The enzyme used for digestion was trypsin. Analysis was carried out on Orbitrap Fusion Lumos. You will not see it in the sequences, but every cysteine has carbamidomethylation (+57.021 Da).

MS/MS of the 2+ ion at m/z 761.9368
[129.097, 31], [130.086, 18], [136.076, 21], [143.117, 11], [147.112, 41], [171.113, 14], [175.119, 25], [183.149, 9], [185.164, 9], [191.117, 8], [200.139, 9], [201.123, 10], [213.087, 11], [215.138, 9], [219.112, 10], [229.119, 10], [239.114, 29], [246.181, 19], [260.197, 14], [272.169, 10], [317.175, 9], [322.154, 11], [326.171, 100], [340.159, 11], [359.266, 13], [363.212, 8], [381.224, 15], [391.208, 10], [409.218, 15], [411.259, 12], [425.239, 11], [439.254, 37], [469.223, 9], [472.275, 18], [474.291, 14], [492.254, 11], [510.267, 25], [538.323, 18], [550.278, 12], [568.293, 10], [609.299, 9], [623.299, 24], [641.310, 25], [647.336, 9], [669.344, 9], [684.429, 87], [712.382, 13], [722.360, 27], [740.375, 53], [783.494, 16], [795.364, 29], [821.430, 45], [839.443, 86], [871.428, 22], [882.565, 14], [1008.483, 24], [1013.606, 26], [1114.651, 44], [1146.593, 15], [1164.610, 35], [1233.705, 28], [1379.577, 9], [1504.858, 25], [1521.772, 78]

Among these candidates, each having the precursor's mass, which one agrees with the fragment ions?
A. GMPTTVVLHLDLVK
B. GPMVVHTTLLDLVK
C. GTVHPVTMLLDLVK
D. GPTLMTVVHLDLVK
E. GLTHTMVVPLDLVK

Answer: E (GLTHTMVVPLDLVK). b and y ions that find a matching peak: 5 for A, 6 for B, 6 for C, 5 for D and 16 for E.

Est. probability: 0.90
Other candidates: GITHTMVVPLDLVK (0.10)
Assignments under the best match: y1-NH3+ at 130.086; a2+ at 143.117; y1+ at 147.112; b2+ at 171.113; LD-CO internal at 201.123; LT internal at 215.138; LD internal at 229.119; TH internal at 239.114; y2+ at 246.181; PLD internal at 326.171; THT internal at 340.159; y3+ at 359.266; a4+ at 381.224; b4-H2O+ at 391.208; b4+ at 409.218; VPLD internal at 425.239; PLDL internal at 439.254; HTMV internal at 469.223; y4+ at 474.291; b5-H2O+ at 492.254; b5+ at 510.267; PLDLV internal at 538.323; b6-H2O+ at 623.299; b6+ at 641.310; y6+ at 684.429; a7+ at 712.382; b7-H2O+ at 722.360; b7+ at 740.375; y7+ at 783.494; b8-H2O+ at 821.430; b8+ at 839.443; y8+ at 882.565; y9+ at 1013.606; y10+ at 1114.651; b11-H2O+ at 1146.593; b11+ at 1164.610; y11-H2O+ at 1233.705